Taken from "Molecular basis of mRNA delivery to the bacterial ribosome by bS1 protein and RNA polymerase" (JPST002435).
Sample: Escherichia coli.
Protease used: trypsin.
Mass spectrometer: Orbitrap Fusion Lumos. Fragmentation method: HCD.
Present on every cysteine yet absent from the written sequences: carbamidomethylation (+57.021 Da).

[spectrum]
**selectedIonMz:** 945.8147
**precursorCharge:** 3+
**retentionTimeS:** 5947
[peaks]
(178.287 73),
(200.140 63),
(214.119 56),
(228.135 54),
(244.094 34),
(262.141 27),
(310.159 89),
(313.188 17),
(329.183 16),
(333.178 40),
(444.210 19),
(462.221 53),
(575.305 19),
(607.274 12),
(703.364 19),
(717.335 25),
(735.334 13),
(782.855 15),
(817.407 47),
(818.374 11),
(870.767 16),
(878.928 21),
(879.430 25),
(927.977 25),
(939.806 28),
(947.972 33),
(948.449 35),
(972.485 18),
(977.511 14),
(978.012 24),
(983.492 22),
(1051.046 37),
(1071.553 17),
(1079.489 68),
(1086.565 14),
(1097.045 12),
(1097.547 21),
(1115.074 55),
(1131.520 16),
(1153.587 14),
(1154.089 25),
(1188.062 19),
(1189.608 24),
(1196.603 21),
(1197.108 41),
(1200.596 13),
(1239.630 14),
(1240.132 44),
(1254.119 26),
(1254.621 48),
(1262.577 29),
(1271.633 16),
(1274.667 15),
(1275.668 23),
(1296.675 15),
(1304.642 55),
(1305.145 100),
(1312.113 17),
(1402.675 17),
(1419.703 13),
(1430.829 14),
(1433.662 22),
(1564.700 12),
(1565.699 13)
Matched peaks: none made
Match: no reliable match
Measured neutral mass: 2834.422 Da